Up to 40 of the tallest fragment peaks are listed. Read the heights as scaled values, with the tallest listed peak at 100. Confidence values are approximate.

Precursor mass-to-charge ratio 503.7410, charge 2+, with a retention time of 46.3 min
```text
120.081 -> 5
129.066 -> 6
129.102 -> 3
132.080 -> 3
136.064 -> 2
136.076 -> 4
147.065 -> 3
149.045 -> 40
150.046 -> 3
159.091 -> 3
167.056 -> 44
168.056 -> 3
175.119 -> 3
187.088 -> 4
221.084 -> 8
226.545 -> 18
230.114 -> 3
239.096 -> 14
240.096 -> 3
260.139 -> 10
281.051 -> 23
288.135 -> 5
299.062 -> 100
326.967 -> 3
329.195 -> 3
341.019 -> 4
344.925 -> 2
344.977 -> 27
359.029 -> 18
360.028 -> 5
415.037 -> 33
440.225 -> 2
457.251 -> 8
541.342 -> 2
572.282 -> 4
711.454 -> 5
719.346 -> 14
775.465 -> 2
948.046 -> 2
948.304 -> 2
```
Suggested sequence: TWFDQPGR
Est. probability: 90%
Monoisotopic mass: 1005.4668 Da; Error: +0.6 ppm; Backbone bonds with an ion: 5 of 7; Precursor neutral mass: 1005.467 Da; Stretches of unproven order: T1-W2, P6-G7
Labelled peaks: {"F immonium": 120.081, "W immonium": 159.091, "y1": 175.119, "a2": 260.139, "b2": 288.135, "y3": 329.195, "y4-17": 440.225, "y4": 457.251, "y5": 572.282, "y6": 719.346}

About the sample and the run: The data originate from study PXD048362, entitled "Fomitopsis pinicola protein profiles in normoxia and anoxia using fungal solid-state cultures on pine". The analysed material came from Fomitopsis pinicola. Peptides were generated by digestion with trypsin. Data acquired on Orbitrap Exploris 480.